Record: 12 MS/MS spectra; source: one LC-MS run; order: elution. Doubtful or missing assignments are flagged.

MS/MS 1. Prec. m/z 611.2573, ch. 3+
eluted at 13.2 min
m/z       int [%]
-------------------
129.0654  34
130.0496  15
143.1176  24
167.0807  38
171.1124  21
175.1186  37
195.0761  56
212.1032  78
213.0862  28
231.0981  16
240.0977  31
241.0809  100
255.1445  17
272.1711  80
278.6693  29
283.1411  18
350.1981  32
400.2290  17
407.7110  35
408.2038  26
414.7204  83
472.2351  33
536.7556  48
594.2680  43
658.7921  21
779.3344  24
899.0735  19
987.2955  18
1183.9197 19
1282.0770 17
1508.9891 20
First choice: QEEEEDEDEE(+14.02)RQPR (prob. 60%); QEEEEDEDE(+14.02)ERQPR (prob. 15%); QEEEEDED(+14.02)EERQPR (prob. 10%)
Localization is not certain.
Peak annotations, taking the likeliest candidate: 175.1186 (y1), 272.1711 (y2), 400.2290 (y3), 278.6693 (y4 2+), 350.1981 (y5 2+), 414.7204 (y6 2+), 472.2351 (y7 2+), 536.7556 (y8 2+), 594.2680 (y9 2+), 658.7921 (y10 2+), 255.1445 (y2-NH3), 240.0977 (b2-H2O), 241.0809 (b2-NH3), 987.2955 (b8-NH3)

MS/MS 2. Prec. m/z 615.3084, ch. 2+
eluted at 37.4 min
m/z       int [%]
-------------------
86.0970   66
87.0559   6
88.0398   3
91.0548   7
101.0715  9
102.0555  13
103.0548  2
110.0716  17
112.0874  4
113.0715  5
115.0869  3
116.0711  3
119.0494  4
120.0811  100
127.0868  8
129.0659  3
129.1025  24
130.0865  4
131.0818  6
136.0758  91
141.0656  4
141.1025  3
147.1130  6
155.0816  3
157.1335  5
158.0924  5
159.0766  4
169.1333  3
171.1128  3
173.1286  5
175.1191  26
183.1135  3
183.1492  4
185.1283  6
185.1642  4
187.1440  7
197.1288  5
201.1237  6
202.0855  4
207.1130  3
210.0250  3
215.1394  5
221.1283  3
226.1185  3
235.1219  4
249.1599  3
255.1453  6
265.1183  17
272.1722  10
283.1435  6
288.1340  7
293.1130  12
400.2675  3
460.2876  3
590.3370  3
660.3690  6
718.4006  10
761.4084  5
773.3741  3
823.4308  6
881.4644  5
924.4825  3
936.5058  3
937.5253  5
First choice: GTFYGNFK(+43.01)PR (prob. 50%)
Peak annotations: 175.1191 (y1), 272.1722 (y2), 590.3370 (y4), 761.4084 (y6), 159.0766 (b2), 158.0924 (y1-NH3), 255.1453 (y2-NH3), 141.0656 (b2-H2O), 288.1340 (b3-H2O), 131.0818 (a2), 87.0559 (N immonium), 112.0874 (R-NH3 immonium), 120.0811 (F immonium), 136.0758 (Y immonium)

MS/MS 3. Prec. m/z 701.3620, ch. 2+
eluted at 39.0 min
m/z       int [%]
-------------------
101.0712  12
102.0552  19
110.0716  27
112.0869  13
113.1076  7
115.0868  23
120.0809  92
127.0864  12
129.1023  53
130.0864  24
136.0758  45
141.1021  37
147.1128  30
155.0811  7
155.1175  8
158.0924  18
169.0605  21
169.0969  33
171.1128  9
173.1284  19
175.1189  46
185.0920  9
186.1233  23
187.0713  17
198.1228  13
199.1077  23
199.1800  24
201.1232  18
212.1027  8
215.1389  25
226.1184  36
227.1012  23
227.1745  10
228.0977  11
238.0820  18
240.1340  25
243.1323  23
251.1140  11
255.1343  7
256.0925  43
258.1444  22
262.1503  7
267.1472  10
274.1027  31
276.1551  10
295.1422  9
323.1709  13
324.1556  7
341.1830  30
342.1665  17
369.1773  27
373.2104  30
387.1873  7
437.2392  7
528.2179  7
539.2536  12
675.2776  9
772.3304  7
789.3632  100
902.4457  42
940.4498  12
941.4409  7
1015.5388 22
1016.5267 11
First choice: EGSLLLPH(+15.99)YNSR (prob. 30%); EGSILLPH(+15.99)YNSR (prob. 30%); EGSLLLP(+15.99)HYNSR (prob. 10%)
Peak annotations, taking the likeliest candidate: 175.1189 (y1), 262.1503 (y2), 539.2536 (y4), 789.3632 (y6), 902.4457 (y7), 1015.5388 (y8), 187.0713 (b2), 274.1027 (b3), 387.1873 (b4), 158.0924 (y1-NH3), 675.2776 (y5-NH3), 772.3304 (y6-NH3), 169.0605 (b2-H2O), 256.0925 (b3-H2O), 369.1773 (b4-H2O), 102.0552 (a1), 240.1340 (int. GSL-H2O), 258.1444 (int. GSL), 528.2179 (int. PH(+15.99)YN), 110.0716 (H immonium), 112.0869 (R-NH3 immonium), 136.0758 (Y immonium)

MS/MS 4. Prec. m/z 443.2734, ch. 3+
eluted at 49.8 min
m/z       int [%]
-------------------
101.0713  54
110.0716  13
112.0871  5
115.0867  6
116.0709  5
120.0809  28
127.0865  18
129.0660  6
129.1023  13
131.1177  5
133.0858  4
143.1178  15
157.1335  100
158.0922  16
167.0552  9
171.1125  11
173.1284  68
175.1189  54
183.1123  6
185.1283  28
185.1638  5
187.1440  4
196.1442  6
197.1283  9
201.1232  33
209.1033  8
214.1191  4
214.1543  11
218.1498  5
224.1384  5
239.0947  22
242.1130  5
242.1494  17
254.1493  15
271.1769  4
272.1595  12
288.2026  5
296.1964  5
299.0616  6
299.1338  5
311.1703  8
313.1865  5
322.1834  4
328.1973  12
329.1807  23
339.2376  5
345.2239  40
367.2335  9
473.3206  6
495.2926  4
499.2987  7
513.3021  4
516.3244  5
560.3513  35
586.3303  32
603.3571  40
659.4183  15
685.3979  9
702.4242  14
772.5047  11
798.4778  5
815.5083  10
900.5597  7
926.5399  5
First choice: ALSLQLVSK(+43.01)GIR (prob. 90%)
Mods: carbamylation on K9; Bond coverage: 9 of 11
Peak annotations: 175.1189 (y1), 288.2026 (y2), 345.2239 (y3), 516.3244 (y4), 603.3571 (y5), 702.4242 (y6), 815.5083 (y7), 185.1283 (b2), 272.1595 (b3), 513.3021 (b5), 158.0922 (y1-NH3), 271.1769 (y2-NH3), 328.1973 (y3-NH3), 499.2987 (y4-NH3), 586.3303 (y5-NH3), 685.3979 (y6-NH3), 798.4778 (y7-NH3), 926.5399 (y8-NH3), 254.1493 (b3-H2O), 367.2335 (b4-H2O), 495.2926 (b5-H2O), 157.1335 (a2), 143.1178 (int. GI-CO), 171.1125 (int. GI), 173.1284 (int. LS-CO), 183.1123 (int. LS-H2O), 201.1232 (int. LS), 214.1543 (int. LQ-CO), 242.1494 (int. LQ), 311.1703 (int. SLQ-H2O), 329.1807 (int. SLQ), 101.0713 (Q immonium), 112.0871 (R-NH3 immonium)

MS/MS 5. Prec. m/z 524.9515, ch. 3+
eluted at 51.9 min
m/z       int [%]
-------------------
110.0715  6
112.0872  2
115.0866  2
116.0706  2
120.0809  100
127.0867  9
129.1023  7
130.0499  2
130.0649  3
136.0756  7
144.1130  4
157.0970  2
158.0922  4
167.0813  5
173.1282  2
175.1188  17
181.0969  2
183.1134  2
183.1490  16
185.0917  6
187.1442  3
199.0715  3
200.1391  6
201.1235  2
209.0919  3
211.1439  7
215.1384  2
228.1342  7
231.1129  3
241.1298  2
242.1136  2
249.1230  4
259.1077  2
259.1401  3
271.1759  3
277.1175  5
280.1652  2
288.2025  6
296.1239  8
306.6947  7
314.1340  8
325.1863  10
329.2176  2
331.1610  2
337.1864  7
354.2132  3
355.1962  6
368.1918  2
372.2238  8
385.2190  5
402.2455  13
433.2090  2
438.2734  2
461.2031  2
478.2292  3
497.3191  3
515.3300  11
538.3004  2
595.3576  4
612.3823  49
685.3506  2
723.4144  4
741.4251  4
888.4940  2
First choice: (+43.01)-KSLPSEFEPINLR (prob. 65%); K(+43.01)SLPSEFEPINLR (prob. 25%)
Localization is not certain.
Peak annotations, taking the likeliest candidate: 175.1188 (y1), 288.2025 (y2), 402.2455 (y3), 515.3300 (y4), 612.3823 (y5), 306.6947 (y5 2+), 741.4251 (y6), 888.4940 (y7), 259.1401 (b2), 372.2238 (b3), 685.3506 (b6), 158.0922 (y1-NH3), 271.1759 (y2-NH3), 385.2190 (y3-NH3), 497.3191 (y4-H2O), 595.3576 (y5-NH3), 723.4144 (y6-H2O), 241.1298 (b2-H2O), 242.1136 (b2-NH3), 354.2132 (b3-H2O), 355.1962 (b3-NH3), 538.3004 (b5-H2O), 144.1130 (a1), 157.0970 (int. PS-CO), 167.0813 (int. PS-H2O), 173.1282 (int. SL-CO), 183.1134 (int. SL-H2O), 183.1490 (int. LP-CO), 185.0917 (int. PS), 200.1391 (int. IN-CO), 201.1235 (int. SL), 211.1439 (int. LP), 228.1342 (int. IN), 249.1230 (int. EF-CO), 259.1077 (int. EF-H2O), 277.1175 (int. EF), 296.1239 (int. PSE-H2O), 314.1340 (int. PSE), 325.1863 (int. PIN), 438.2734 (int. PINL), 461.2031 (int. PSEF), 112.0872 (R-NH3 immonium), 120.0809 (F immonium)

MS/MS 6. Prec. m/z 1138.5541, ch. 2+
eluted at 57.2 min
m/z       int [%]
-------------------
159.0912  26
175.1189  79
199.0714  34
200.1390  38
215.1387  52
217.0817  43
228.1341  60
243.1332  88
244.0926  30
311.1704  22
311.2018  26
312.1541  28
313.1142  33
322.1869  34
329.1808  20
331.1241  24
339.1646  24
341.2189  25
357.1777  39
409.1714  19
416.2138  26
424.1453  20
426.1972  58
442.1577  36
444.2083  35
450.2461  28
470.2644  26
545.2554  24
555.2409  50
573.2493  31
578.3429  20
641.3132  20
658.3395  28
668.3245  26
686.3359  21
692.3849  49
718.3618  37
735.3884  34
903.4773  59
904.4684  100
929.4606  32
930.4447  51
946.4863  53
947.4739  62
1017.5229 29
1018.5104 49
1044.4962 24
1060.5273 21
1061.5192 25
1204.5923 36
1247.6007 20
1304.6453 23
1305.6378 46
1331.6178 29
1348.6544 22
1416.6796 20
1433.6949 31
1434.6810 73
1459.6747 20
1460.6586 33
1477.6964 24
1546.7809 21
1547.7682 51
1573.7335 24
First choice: IESEGGLIETWNP(+15.99)NNRQFR (prob. 70%)
Peak annotations: 175.1189 (y1), 322.1869 (y2), 450.2461 (y3), 947.4739 (y7), 1061.5192 (y8), 1247.6007 (y9), 1348.6544 (y10), 1477.6964 (y11), 243.1332 (b2), 573.2493 (b6), 686.3359 (b7), 930.4447 (y7-NH3), 1044.4962 (y8-NH3), 1331.6178 (y10-NH3), 1459.6747 (y11-H2O), 1460.6586 (y11-NH3), 1573.7335 (y12-NH3), 312.1541 (b3-H2O), 555.2409 (b6-H2O), 668.3245 (b7-H2O), 215.1387 (a2), 545.2554 (a6), 658.3395 (a7), 228.1341 (int. GGL), 244.0926 (int. EGG), 331.1241 (int. SEGG), 341.2189 (int. GGLI), 357.1777 (int. EGGL), 159.0912 (W immonium)

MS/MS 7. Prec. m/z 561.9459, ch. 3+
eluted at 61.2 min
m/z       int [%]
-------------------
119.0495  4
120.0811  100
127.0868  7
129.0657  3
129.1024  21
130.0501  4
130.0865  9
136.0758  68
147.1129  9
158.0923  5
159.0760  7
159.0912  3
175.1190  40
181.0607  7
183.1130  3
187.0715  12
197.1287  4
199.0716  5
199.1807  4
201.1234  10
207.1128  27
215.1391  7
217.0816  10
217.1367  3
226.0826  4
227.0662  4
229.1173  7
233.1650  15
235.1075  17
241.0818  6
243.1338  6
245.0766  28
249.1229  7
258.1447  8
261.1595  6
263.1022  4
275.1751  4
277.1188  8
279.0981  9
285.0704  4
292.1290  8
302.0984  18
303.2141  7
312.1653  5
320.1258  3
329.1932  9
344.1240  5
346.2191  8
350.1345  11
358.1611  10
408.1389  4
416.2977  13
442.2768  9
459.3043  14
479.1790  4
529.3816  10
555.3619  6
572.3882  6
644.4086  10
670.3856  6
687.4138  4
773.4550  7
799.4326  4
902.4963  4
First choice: unidentified

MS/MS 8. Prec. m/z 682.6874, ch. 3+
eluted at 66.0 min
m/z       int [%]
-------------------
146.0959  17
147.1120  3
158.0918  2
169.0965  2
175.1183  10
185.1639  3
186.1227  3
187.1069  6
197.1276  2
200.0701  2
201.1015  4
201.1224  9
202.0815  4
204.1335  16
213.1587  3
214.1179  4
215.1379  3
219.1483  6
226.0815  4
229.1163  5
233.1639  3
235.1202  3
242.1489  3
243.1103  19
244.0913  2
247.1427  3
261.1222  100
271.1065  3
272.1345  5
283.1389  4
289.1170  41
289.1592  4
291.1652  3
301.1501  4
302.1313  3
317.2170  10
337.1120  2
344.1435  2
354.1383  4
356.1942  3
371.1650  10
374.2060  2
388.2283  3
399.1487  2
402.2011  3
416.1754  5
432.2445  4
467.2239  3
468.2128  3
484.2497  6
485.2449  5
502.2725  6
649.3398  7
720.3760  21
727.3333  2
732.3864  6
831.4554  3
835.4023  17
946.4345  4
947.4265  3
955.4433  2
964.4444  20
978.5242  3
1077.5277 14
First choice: NQQLQDLDLFVNSVDLK(+57.02) (prob. 40%)
Peak annotations: 204.1335 (y1), 317.2170 (y2), 432.2445 (y3), 732.3864 (y6), 831.4554 (y7), 978.5242 (y8), 243.1103 (b2), 371.1650 (b3), 484.2497 (b4), 727.3333 (b6), 955.4433 (b8), 186.1227 (y1-H2O), 187.1069 (y1-NH3), 226.0815 (b2-NH3), 354.1383 (b3-NH3), 467.2239 (b4-NH3), 283.1389 (int. VNS-H2O), 301.1501 (int. VNS), 302.1313 (int. SVD), 344.1435 (int. DLD), 416.1754 (int. NSVD)

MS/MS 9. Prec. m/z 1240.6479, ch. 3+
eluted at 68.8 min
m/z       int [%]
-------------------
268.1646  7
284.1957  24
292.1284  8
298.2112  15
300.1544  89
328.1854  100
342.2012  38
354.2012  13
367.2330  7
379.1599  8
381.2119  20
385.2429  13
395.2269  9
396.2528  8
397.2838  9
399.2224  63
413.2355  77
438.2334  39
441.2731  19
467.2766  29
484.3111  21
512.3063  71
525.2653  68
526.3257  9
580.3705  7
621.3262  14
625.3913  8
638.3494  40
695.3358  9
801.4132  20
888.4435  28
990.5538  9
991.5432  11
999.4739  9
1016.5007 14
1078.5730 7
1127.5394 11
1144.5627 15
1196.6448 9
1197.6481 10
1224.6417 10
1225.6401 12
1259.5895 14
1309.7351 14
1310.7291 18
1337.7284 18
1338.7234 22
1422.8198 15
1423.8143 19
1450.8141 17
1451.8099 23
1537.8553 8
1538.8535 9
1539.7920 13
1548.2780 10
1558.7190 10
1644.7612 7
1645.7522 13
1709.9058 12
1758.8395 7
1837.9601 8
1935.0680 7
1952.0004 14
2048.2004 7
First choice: VLDLAIPVNRPGQLQSFLLSGNQN(+0.98)QQSYLSGFSK (prob. 85%)
Mods: deamidation on N24; Bond coverage: 16 of 33
Peak annotations: 381.2119 (y3), 438.2334 (y4), 525.2653 (y5), 638.3494 (y6), 801.4132 (y7), 888.4435 (y8), 1016.5007 (y9), 1144.5627 (y10), 1259.5895 (y11), 1558.7190 (y14), 1645.7522 (y15), 1758.8395 (y16), 1548.2780 (y28 2+), 328.1854 (b3), 441.2731 (b4), 512.3063 (b5), 625.3913 (b6), 621.3262 (y6-NH3), 999.4739 (y9-NH3), 1127.5394 (y10-NH3), 484.3111 (a5), 292.1284 (int. SGF), 298.2112 (int. LAI), 300.1544 (int. DLA), 342.2012 (int. LDL), 379.1599 (int. QSY), 413.2355 (int. LDLA)

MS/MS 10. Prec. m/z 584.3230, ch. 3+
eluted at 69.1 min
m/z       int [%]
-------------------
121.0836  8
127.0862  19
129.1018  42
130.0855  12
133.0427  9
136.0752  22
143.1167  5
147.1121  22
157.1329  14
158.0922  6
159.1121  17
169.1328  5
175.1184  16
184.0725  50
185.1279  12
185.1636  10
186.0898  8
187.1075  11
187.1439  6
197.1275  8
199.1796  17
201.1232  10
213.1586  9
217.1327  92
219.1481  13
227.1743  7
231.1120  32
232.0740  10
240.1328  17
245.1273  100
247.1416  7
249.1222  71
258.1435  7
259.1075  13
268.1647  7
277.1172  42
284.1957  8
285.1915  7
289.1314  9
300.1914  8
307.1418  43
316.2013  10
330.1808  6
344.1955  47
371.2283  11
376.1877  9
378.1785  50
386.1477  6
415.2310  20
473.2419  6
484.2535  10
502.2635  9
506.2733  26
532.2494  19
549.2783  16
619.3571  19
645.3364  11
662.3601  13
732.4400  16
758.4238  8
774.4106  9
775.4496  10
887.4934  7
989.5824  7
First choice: EFVPFVASVLIK(+43.01)AC(+57.02)K (prob. 90%)
Mods: carbamylation on K12 and carbamidomethylation on C14; Bond coverage: 9 of 14
Peak annotations: 147.1121 (y1), 307.1418 (y2), 378.1785 (y3), 549.2783 (y4), 662.3601 (y5), 775.4496 (y6), 277.1172 (b2), 376.1877 (b3), 473.2419 (b4), 129.1018 (y1-H2O), 130.0855 (y1-NH3), 289.1314 (y2-H2O), 532.2494 (y4-NH3), 645.3364 (y5-NH3), 758.4238 (y6-NH3), 259.1075 (b2-H2O), 249.1222 (a2), 240.1328 (int. VAS-H2O), 258.1435 (int. VAS), 300.1914 (int. SVL), 344.1955 (int. FVP), 371.2283 (int. ASVL), 415.2310 (int. PFVA), 502.2635 (int. PFVAS), 133.0427 (C(cam) immonium)

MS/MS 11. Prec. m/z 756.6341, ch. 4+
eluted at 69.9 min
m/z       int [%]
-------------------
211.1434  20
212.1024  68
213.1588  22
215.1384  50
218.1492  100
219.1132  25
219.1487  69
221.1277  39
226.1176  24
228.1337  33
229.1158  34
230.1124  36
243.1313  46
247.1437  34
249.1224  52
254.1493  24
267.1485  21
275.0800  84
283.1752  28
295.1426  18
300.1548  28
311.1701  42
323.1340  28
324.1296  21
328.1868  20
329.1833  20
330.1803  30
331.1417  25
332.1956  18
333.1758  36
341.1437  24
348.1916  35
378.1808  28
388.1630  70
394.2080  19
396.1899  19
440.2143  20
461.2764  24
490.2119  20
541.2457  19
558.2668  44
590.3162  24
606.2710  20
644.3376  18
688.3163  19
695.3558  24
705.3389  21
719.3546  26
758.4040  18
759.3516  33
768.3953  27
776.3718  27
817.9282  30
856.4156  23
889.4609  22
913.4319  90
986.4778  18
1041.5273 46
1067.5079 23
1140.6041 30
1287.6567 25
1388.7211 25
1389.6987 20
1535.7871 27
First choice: no reliable match

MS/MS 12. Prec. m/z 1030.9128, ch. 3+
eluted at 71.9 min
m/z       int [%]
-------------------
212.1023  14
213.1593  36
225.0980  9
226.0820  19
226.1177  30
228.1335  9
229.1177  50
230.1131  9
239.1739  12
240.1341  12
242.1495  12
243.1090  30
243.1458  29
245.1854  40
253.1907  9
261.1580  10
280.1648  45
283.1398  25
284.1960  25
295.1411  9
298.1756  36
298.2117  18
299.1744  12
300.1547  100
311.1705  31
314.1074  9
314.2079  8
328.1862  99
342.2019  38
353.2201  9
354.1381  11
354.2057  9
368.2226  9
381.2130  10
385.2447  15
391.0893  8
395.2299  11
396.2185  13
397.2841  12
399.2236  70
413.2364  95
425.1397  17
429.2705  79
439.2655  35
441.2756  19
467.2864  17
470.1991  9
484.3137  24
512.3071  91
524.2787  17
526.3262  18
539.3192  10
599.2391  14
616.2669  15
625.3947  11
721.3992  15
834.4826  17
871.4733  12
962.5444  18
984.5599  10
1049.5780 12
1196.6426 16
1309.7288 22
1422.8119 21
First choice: VLDLAIPVNKPGQLQSFLLSGTQNQPSLL (prob. 90%)
Mods: none; Bond coverage: 6 of 28
Peak annotations: 245.1854 (y2), 429.2705 (y4), 213.1593 (b2), 328.1862 (b3), 512.3071 (b5), 625.3947 (b6), 314.2079 (y3-H2O), 539.3192 (y5-H2O), 484.3137 (a5), 280.1648 (int. PSL-H2O), 283.1398 (int. PGQ), 298.1756 (int. PSL), 298.2117 (int. LAI), 300.1547 (int. DLA), 311.1705 (int. PVN), 342.2019 (int. LDL), 413.2364 (int. LDLA), 439.2655 (int. PVNK), 524.2787 (int. PGQLQ)

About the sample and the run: The sample was digested using trypsin. Note that fragmentation was by HCD.